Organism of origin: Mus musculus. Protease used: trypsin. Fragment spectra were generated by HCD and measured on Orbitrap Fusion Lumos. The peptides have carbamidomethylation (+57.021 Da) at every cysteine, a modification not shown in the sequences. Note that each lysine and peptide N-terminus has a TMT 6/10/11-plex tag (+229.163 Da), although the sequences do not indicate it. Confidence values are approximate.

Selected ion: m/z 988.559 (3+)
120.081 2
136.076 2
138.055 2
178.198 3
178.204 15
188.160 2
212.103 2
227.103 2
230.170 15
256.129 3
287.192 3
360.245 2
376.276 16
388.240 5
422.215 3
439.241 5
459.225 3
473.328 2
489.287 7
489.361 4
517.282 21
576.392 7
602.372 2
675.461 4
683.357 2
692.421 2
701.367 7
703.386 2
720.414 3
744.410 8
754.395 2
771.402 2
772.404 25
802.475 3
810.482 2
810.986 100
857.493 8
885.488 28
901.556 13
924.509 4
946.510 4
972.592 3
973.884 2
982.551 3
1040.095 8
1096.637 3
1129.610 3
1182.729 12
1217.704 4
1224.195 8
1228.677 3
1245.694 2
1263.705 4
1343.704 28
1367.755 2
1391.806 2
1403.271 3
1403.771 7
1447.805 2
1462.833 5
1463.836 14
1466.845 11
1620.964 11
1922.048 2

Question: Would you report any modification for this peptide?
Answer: No modifications to list.

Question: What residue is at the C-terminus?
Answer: Residue: lysine (K).

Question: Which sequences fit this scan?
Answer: GTEPSALPFVDPNARPLAPEVSIK (99%)

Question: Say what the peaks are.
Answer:
120.08,immonium F
212.10,internal PN
227.10,internal EP
230.17,whole tag
256.13,internal PSA
287.19,b1
360.25,a2
376.28,y1
388.24,b2
439.24,internal PNAR
459.23,internal PFVD
489.29,a3
489.36,y2
517.28,b3
576.39,y3
675.46,y4
683.36,b5-H2O
701.37,b5
744.41,a6
754.40,b6-H2O
772.40,b6
802.48,y13-NH3++
810.99,y13++
857.49,a7
885.49,b7
901.56,y6
972.59,y7
1040.10,y17++
1096.64,y18++
1129.61,b9
1182.73,y9
1224.20,y21++
1228.68,b10
1343.70,b11
1620.96,y13